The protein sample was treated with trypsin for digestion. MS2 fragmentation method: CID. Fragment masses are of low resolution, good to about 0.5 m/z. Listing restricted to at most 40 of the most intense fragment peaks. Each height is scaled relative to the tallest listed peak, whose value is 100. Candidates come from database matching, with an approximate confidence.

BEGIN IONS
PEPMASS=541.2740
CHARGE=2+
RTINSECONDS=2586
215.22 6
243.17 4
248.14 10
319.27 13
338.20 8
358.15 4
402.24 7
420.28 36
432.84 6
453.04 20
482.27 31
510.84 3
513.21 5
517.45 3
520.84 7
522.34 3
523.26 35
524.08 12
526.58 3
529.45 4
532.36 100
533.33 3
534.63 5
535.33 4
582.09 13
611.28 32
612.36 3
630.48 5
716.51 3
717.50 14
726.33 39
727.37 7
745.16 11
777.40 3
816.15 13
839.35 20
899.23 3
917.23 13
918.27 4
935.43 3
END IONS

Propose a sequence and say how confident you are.
EILDEYATK
Chance of being right: 99%

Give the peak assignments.
248.14 (y_2 +TK) | 319.27 (y_3 +A) | 482.27 (y_4 +Y) | 611.28 (y_5 +E) | 726.33 (y_6 +D) | 839.35 (y_7 +L) | 420.28 (y_7^2+) | 243.17 (b_2 +EI) | 338.20 (b_3-18) | 215.22 (a_2) | 532.36 (p-18^2+) | 612.36 (y_5 isotope) | 727.37 (y_6 isotope)